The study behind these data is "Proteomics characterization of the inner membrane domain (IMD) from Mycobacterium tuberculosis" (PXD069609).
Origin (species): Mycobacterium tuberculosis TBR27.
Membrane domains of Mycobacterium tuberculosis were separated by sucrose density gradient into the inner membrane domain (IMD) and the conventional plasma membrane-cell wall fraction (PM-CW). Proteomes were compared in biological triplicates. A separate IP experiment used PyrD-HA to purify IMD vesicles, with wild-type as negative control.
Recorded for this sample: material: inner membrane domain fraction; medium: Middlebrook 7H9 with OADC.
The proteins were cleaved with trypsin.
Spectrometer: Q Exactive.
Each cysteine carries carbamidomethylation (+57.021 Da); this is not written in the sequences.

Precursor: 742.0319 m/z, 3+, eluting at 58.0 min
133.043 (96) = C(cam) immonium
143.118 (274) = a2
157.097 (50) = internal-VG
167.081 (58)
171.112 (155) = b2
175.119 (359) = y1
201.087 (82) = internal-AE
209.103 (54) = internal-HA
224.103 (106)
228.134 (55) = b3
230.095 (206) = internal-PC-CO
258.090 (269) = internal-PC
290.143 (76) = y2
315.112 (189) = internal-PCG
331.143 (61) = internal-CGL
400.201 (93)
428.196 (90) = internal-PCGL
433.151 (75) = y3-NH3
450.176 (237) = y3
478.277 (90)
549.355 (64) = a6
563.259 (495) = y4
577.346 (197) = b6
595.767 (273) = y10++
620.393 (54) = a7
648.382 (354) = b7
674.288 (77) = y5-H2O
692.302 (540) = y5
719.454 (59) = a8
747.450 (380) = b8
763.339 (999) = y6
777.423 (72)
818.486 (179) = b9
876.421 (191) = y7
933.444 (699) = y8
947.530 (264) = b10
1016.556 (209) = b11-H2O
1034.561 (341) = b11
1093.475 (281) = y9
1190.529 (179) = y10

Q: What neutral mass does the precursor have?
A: From (m/z − 1.00728) × 3 we get 2223.074 Da.

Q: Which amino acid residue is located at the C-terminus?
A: R (arginine).

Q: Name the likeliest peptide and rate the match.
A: AVGVLHAVAESPCGLAELCDR (99%)